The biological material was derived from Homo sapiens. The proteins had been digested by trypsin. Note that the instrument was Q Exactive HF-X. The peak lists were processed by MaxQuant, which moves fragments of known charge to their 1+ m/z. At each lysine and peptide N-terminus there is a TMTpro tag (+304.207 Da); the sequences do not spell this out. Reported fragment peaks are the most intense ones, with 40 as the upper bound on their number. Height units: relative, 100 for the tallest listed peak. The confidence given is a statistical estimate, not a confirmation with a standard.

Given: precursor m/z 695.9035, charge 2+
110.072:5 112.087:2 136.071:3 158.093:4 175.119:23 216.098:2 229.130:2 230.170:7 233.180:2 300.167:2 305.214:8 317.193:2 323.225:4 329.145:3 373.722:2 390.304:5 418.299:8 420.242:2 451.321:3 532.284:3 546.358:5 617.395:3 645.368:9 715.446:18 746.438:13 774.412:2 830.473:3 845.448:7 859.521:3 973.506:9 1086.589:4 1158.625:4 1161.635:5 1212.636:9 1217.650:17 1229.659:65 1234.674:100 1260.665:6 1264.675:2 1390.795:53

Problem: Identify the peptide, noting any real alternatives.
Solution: LQAEISQAAR (99%)

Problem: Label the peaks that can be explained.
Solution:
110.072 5 unassigned
112.087 2 R-NH3 immonium
136.071 3 unassigned
158.093 4 y1-NH3
175.119 23 y1
216.098 2 unassigned
229.130 2 y2-NH3
230.170 7 unassigned
233.180 2 unassigned
300.167 2 y3-NH3
305.214 8 tag ion
317.193 2 y3
323.225 4 unassigned
329.145 3 internal QAE
373.722 2 unassigned
390.304 5 a1
418.299 8 b1
420.242 2 unassigned
451.321 3 unassigned
532.284 3 y5
546.358 5 b2
617.395 3 b3
645.368 9 y6
715.446 18 unassigned
746.438 13 b4
774.412 2 y7
830.473 3 unassigned
845.448 7 y8
859.521 3 b5
973.506 9 y9
1086.589 4 unassigned
1158.625 4 unassigned
1161.635 5 unassigned
1212.636 9 unassigned
1217.650 17 unassigned
1229.659 65 unassigned
1234.674 100 unassigned
1260.665 6 unassigned
1264.675 2 unassigned
1390.795 53 prec